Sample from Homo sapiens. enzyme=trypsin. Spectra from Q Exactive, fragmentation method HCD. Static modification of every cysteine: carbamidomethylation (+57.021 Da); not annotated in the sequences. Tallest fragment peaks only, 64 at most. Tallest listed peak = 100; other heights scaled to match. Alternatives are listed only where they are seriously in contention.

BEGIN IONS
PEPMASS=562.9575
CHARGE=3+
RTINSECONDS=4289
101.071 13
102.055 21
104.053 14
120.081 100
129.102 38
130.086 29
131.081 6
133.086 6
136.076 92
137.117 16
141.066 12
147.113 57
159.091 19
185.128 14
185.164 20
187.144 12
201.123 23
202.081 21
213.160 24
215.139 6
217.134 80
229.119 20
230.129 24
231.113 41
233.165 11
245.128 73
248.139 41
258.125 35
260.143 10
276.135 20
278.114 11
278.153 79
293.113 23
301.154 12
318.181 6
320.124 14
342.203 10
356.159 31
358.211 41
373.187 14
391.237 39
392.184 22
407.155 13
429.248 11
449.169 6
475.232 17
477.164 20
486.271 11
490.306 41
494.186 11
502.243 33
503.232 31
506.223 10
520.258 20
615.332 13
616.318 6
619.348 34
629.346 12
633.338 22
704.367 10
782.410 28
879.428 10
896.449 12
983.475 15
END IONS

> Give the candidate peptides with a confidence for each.
1) QFPFLASNYEVIMK | 0.99

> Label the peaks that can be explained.
y1+	147.113
y2+	278.153
y3+	391.237
y4+	490.306
y5+	619.348
y6+	782.410
y7+	896.449
b2+	276.135
b3+	373.187
b4+	520.258
b5+	633.338
y1-H2O+	129.102
y1-NH3+	130.086
y2-H2O+	260.143
y7-NH3+	879.428
b2-H2O+	258.125
b3-NH3+	356.159
b4-H2O+	502.243
b4-NH3+	503.232
b5-H2O+	615.332
b5-NH3+	616.318
a1+	101.071
a2+	248.139
int(LA)	185.128
int(VI-CO)	185.164
int(EV-CO)	201.123
int(SN)	202.081
int(VI)	213.160
int(FP-CO)	217.134
int(EV)	229.119
int(FP)	245.128
int(NY)	278.114
int(YE)	293.113
int(EVI)	342.203
int(PFL)	358.211
int(YEV)	392.184
int(NYE)	407.155
int(PFLA)	429.248
int(SNYE)	494.186
int(NYEV)	506.223
E immonium	102.055
M immonium	104.053
F immonium	120.081
Y immonium	136.076

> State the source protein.
DNA-directed RNA polymerase I subunit RPA1 (POLR1A, O95602), residues 1036 to 1049.